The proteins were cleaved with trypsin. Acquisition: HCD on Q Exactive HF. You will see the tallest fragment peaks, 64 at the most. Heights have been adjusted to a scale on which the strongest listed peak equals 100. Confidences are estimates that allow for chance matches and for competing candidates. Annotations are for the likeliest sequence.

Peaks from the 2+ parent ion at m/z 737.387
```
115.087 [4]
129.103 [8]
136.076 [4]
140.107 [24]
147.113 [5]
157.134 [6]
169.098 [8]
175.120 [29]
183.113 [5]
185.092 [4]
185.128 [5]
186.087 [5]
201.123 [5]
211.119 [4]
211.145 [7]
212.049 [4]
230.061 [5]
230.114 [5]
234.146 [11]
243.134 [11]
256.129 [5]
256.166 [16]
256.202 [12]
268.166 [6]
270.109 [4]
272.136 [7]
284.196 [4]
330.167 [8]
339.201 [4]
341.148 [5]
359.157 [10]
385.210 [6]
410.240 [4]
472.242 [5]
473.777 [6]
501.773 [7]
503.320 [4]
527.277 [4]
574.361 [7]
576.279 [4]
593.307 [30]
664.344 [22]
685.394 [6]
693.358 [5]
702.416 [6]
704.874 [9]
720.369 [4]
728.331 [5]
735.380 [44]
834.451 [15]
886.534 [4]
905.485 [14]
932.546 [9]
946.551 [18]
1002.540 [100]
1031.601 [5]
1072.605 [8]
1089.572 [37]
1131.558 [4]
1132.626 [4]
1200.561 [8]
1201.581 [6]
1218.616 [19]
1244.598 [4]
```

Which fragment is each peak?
{"a2": 115.087, "imm. Y": 136.076, "int. AI-CO": 157.134, "int. PA": 169.098, "y1": 175.120, "int. SP": 185.092, "int. AI": 185.128, "int. IE": 243.134, "int. SPA": 256.129, "b3": 256.166, "int. PAV": 268.166, "int. IES": 330.167, "int. PAVA": 339.201, "b4": 385.210, "int. PAVAA": 410.240, "b5": 472.242, "y10++": 501.773, "y5-NH3": 576.279, "y5": 593.307, "y6": 664.344, "y14-NH3++": 693.358, "y7": 735.380, "y8": 834.451, "y9": 905.485, "y10": 1002.540, "y11": 1089.572, "y12-NH3": 1201.581, "y12": 1218.616}

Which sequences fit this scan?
{"AAIESPAVAAPAYSR": "99%"}

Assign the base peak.
m/z 1002.540 is assigned as y10, that is, the last 10 residues (PAVAAPAYSR), charge 1+.

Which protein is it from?
Heat shock protein beta-1 (HSPB1, P04792), residues 61 to 75.

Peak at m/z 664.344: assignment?
The peak at m/z 664.344 is the ion y6, which here means the last 6 residues (APAYSR), charge 1+.

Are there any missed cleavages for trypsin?
Missed cleavages: none.